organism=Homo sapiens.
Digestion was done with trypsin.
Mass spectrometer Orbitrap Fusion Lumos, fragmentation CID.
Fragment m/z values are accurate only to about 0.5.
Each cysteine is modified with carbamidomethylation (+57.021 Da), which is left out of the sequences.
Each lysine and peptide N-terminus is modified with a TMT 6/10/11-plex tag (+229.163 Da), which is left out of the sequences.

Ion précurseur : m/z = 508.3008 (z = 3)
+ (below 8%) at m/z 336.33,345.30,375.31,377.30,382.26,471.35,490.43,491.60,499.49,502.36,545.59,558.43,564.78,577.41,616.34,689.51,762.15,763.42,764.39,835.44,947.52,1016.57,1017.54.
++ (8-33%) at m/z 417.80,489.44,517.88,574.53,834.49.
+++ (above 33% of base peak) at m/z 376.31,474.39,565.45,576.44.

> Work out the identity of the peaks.
376.31 -> y1 +K; 489.44 -> y2 +I; 576.44 -> y3 +S; 689.51 -> y4 +I; 616.34 -> b4; 763.42 -> b5 +F; 382.26 -> b5^2; 834.49 -> b6 +A; 417.80 -> b6^2; 947.52 -> b7 +I; 474.39 -> b7^2; 517.88 -> b8^2 +S; 574.53 -> b9^2 +I; 558.43 -> y3-18; 1016.57 -> b8-18; 565.45 -> b9-18^2; 502.36 -> precursor-18^3; 377.30 -> y1 M+1; 490.43 -> y2 M+1; 577.41 -> y3 M+1; 764.39 -> b5 M+1; 835.44 -> b6 M+1; 1017.54 -> b8-18 M+1

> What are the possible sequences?
1) DAAEFAISIK [99%]